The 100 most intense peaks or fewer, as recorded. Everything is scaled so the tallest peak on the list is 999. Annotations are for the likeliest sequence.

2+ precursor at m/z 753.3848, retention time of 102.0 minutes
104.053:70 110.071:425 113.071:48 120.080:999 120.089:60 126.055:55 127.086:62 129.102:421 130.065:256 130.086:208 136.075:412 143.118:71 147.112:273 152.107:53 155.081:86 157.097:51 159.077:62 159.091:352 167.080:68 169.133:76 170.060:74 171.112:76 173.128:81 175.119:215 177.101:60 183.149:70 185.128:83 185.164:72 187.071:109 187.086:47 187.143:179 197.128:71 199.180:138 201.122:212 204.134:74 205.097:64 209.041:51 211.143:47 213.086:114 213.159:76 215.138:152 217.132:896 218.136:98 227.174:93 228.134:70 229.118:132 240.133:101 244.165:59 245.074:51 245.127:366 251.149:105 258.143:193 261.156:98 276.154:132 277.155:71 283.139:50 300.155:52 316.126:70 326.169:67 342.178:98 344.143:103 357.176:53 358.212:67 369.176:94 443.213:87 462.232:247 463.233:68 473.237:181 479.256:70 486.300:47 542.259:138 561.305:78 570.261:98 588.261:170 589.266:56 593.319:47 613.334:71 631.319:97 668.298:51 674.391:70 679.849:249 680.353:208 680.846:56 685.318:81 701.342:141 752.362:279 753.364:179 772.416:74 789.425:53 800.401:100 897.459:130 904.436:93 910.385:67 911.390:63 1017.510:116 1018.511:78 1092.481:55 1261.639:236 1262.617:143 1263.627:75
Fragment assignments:
147.112,y(1)
276.154,y(2)
462.232,y(3)
561.305,y(4)
674.391,y(5)
904.436,y(7)
1017.510,y(8)
1261.639,y(10)
631.319,y(10)^2
679.849,y(11)^2
245.127,b(2)
342.178,b(3)
129.102,y(1)-H2O
130.086,y(1)-NH3
258.143,y(2)-H2O
217.132,a(2)
344.143,internal-LDD
358.212,internal-PFL
443.213,internal-DDLV
473.237,internal-PFLD
588.261,internal-PFLDD
685.318,internal-PPFLDD
701.342,internal-PFLDDL
120.080,imm(F)
159.091,imm(W)
218.136,a(2) iso1
463.233,y(3) iso1
589.266,internal-PFLDD iso1
680.353,y(11)^2 iso1
1018.511,y(8) iso1
Putative peptide: FPPFLDDLVWEK
How sure: high, 99%
Runners-up: n/a
Mods: none
Chemical formula: C75H104N14O19
Calculated monoisotopic mass: 1504.7602 Da
Error: -3.4 ppm
Share of listed intensity explained: 48%
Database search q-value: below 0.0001
Protein's organism: Nitrospira moscoviensis

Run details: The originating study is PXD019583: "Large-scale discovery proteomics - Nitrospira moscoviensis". The biological source of the sample is Nitrospira moscoviensis. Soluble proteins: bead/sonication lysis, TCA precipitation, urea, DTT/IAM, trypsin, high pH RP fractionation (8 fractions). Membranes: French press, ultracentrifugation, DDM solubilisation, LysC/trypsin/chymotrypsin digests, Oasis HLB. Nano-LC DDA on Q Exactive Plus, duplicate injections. Sample details: run type: fraction series; strain: M-1; genome: NZ_CP011801.1; material: cells; medium: NOB mineral salts medium with nitrite; setting: membrane bioreactor, steady state; extract: soluble protein fraction, high pH reversed-phase fractionated; fraction: high pH fraction 6. Proteins were subjected to digestion with trypsin.